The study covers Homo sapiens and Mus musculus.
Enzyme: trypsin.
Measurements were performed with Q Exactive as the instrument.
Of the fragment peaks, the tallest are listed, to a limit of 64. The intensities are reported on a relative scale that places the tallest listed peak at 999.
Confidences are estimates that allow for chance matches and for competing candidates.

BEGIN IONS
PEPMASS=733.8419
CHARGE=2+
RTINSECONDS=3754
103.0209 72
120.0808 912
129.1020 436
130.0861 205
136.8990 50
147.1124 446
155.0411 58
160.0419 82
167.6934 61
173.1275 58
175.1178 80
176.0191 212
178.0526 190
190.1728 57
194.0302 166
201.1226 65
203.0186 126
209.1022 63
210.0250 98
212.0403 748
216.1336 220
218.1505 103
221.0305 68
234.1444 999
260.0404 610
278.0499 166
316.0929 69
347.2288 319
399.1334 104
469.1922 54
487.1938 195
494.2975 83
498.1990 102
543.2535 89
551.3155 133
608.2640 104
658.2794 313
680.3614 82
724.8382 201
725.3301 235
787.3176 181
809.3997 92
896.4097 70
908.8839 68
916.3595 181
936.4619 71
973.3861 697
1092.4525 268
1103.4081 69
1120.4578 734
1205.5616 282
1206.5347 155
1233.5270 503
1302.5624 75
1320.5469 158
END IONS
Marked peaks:
y2	234.1444
imm(F)	120.0808
b10	1120.4578
b9	973.3861
b11	1233.5270
y1	147.1124
y1-H2O	129.1020
y3	347.2288
b6	658.2794
a10	1092.4525
precursor-NH3++	725.3301
y2-H2O	216.1336
y1-NH3	130.0861
precursor-H2O++	724.8382
b9++	487.1938
b7	787.3176
b8	916.3595
b12	1320.5469
y5	551.3155
b11-H2O++	608.2640
y7	809.3997
b5	543.2535
y4	494.2975
y6	680.3614
b12-H2O	1302.5624
b10-NH3	1103.4081
internal LS	201.1226
internal LS-CO	173.1275
Candidate peptides:
1) REAGEDEEGFLSK | 99%
Mods: none
Calculated mass: 1465.6685 Da
Explained intensity: 67%
Cleavages seen: 8 of 12
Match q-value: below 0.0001
Protein: DnaJ homolog subfamily A member 3, mitochondrial (DNAJA3, Q96EY1)
Residues: 461-473
Species: Homo sapiens
Measured neutral mass: 1465.669 Da
Residues whose order the peaks leave open: R1-E5